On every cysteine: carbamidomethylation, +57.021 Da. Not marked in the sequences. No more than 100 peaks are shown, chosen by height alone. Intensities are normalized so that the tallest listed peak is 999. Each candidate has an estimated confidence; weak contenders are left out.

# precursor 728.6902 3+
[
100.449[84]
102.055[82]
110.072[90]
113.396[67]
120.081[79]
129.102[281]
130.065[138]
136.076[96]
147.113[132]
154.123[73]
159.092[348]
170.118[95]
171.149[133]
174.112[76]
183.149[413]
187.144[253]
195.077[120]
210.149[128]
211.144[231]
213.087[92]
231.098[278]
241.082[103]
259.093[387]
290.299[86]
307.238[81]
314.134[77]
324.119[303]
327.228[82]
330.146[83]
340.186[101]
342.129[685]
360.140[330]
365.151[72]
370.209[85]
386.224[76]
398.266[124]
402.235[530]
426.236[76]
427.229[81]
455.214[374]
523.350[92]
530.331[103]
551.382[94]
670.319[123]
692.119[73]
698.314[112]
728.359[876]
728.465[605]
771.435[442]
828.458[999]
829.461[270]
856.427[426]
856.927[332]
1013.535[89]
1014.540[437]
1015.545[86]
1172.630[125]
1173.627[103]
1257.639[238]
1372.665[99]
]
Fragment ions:
| m/z | ion |
|---|---|
| 828.458 | y9 |
| 342.129 | b3-H2O |
| 402.235 | y4 |
| 771.435 | y8 |
| 1014.540 | y10 |
| 856.427 | y16^2 |
| 183.149 | internal-LP-CO |
| 259.093 | b2 |
| 455.214 | b4-H2O |
| 159.092 | imm(W) |
| 856.927 | y16^2 M+1 |
| 360.140 | b3 |
| 129.102 | y1-H2O |
| 231.098 | a2 |
| 829.461 | y9 M+1 |
| 1257.639 | y12 |
| 211.144 | internal-LP |
| 147.113 | y1 |
| 698.314 | internal-PLEDGW |
| 530.331 | y5 |
| 241.082 | b2-H2O |
| 340.186 | internal-PLE |
| 1372.665 | y13 |
| 1015.545 | y10 M+1 |
| 370.209 | internal-PGSK |
| 102.055 | a1 |
| 386.224 | y8^2 |
Interpretation: EETLPLEDGWWGPGSKPSAK (confidence 99%)
Mods: none; Chemical formula: C99H146N24O32; Explained intensity: 63%; Organism: Mus musculus; Residues the ladder does not order: P5-E7, G9-W10, P13-S15, P17-A19

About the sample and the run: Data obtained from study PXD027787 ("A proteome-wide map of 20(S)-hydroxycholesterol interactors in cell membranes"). The biological material was derived from Mus musculus. Recorded for this sample: strain: NIH3T3; material: cell lysate; extract: biotinylated 20(S)-hydroxycholesterol probe pulldown. The peptides come from proteins digested with trypsin. Note that fragmentation was by HCD.